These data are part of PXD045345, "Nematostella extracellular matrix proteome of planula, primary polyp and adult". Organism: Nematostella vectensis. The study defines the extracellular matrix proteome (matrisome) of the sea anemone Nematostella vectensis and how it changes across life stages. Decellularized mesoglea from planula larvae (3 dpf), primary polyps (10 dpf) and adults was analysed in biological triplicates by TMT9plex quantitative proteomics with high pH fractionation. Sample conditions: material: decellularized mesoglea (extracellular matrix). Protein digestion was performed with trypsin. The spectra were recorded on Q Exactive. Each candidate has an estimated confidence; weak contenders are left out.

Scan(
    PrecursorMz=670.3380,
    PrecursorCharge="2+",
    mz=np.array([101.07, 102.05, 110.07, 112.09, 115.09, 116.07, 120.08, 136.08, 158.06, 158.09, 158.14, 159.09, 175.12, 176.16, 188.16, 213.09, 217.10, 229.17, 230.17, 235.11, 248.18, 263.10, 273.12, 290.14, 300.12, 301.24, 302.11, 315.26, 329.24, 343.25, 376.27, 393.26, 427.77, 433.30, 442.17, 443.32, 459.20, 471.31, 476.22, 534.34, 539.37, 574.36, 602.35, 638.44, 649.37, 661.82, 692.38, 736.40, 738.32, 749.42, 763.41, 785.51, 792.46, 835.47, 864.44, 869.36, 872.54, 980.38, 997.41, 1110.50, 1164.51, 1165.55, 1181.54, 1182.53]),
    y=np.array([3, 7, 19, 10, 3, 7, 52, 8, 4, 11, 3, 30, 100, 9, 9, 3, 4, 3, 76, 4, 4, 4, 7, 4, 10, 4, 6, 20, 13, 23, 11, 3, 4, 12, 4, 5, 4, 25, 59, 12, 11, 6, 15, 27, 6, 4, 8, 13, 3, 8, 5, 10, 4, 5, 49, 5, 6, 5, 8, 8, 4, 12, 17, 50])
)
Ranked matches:
1. [+229.1629]-LQMFDWDR: 99%
Modifications: a TMT 6/10/11-plex tag on the N-terminus; Chemical formula: C58[13C]4H91N14[15N]O16S; Precursor mass error: +1.6 ppm; Explained intensity: 63%; Backbone bonds with an ion: 7 of 7; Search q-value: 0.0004; Source protein: C2 domain-containing protein (NEMVEDRAFT_v1g50268, A7SHC0); Residues: 257-264; Observed mass: 1338.661 Da
Peak labels:
y_1 175.12
y_2 290.14
y_3 476.22
y_5 738.32
y_6 869.36
y_7 997.41
b_1 343.25
b_2 471.31
b_3 602.35
b_4 749.42
b_5 864.44
b_7 1165.55
y_1-NH3 158.09
y_2-NH3 273.12
y_3-NH3 459.20
y_7-NH3 980.38
a_1 315.26
a_2 443.32
a_3 574.36
prec-NH3^2 661.82
FD-CO internal 235.11
FD internal 263.10
DW internal 302.11
immonium Q 101.07
immonium R-NH3 112.09
immonium F 120.08
immonium W 159.09
intact tag 230.17